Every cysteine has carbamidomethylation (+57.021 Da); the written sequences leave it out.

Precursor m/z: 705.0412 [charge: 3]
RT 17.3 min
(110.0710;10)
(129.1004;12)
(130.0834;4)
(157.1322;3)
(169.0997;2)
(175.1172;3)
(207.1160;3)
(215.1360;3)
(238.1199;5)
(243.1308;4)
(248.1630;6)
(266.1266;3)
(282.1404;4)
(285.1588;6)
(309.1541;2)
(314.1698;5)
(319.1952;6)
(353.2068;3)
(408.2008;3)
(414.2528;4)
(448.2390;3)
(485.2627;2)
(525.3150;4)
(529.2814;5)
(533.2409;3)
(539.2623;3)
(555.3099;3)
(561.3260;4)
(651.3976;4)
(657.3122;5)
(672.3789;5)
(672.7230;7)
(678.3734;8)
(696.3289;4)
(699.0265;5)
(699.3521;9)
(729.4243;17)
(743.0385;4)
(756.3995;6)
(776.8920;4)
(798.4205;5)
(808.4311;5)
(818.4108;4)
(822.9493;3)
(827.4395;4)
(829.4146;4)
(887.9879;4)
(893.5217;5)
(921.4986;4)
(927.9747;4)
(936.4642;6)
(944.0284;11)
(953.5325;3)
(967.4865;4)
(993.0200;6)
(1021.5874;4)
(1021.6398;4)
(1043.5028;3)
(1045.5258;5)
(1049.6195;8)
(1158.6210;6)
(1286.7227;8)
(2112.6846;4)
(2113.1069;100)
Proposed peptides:
1) KLEAGRPPSLPAS[+79.9663]PALEATK	99%
Monoisotopic mass: 2112.0980 Da
Intensity explained: 53%
Assignments:
  248.1630 y2
  319.1952 y3
  448.2390 y4
  525.3150 b10^2+
  561.3260 y5
  672.3789 parent-98^3+
  699.0265 parent-18^3+
  699.3521 parent-17^3+
  729.4243 y7
  776.8920 b15^2+
  798.4205 y8-98
  822.9493 y17-98^2+
  827.4395 y16-18^2+
  927.9747 y18-17^2+
  936.4642 y18^2+
  944.0284 y19-98^2+
  993.0200 y19^2+
  1049.6195 b10
  1286.7227 b13-98
  2113.1069 parent

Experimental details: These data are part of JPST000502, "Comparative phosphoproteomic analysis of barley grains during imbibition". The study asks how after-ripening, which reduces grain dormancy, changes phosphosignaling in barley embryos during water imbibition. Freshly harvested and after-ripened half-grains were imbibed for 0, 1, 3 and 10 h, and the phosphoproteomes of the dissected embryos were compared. Sample conditions: organism: Hordeum vulgare; strain: Golden Promise; material: embryo; extract: phosphopeptide enrichment (HAMMOC, titania). Digestion: trypsin. Data were collected on TripleTOF 5600.